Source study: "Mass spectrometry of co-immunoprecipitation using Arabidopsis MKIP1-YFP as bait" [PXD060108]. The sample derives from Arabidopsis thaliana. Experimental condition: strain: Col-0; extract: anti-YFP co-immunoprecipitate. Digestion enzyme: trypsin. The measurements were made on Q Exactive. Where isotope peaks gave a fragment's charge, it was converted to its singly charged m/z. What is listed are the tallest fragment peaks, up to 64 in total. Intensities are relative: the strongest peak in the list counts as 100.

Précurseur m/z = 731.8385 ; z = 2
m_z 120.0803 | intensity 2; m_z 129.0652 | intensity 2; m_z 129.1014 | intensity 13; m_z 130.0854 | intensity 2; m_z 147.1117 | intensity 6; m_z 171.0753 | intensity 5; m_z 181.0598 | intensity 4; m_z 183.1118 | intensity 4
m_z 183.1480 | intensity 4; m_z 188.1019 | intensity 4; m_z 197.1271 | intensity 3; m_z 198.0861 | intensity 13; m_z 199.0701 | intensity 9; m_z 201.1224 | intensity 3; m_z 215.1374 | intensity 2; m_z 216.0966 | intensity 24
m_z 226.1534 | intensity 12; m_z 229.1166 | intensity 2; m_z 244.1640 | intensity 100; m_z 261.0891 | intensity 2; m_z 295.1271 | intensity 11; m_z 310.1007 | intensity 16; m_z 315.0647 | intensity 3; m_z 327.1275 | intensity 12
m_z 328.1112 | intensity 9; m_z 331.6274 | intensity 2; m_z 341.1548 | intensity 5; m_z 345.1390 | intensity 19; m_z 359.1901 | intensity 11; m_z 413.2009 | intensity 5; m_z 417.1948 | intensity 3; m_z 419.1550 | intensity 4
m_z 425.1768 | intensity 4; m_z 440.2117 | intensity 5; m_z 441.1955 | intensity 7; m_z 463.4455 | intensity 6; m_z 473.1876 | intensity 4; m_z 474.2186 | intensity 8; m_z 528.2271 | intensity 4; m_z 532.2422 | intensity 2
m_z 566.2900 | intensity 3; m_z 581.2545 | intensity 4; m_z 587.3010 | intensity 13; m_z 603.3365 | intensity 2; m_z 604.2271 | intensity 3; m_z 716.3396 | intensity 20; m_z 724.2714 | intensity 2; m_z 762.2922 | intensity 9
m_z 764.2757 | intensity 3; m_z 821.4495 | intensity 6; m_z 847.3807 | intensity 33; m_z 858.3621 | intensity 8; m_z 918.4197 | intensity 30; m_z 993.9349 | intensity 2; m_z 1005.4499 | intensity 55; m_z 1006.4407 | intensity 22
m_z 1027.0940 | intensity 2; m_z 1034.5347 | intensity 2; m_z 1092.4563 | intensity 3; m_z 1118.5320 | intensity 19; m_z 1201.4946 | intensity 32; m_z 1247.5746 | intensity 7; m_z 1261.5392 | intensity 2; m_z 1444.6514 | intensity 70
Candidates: {"QSEISAMEIDDPK": "99%"}
Mods: none
Chemical formula: C60H99N15O25S
Theoretical neutral mass: 1461.6657 Da
Precursor error: -2.2 ppm
Intensity explained: 70%
Bond coverage: 11 of 12
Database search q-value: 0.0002
From protein: Signal recognition particle subunit SRP68 (At5g61970, A0A654GEA1)
Species: Arabidopsis thaliana
Observed mass: 1461.662 Da
Order not fixed by the main ion series: Q1-S2
Ion assignments: 147.11 is y1; 244.16 is y2; 359.19 is y3; 474.22 is y4; 587.30 is y5; 716.34 is y6; 847.38 is y7; 918.42 is y8; 1005.45 is y9; 1118.53 is y10; 1247.57 is y11; 216.10 is b2; 345.14 is b3; 129.10 is y1-H2O; 130.09 is y1-NH3; 226.15 is y2-H2O; 198.09 is b2-H2O; 199.07 is b2-NH3; 327.13 is b3-H2O; 328.11 is b3-NH3; 440.21 is b4-H2O; 441.20 is b4-NH3; 528.23 is b5-NH3; 858.36 is b8-H2O; 1201.49 is b11-H2O; 188.10 is a2; 183.11 is IS-H2O internal; 201.12 is IS internal; 229.12 is ID internal; 261.09 is ME internal; 417.19 is SEIS internal; 419.16 is SAME internal; 473.19 is EIDD internal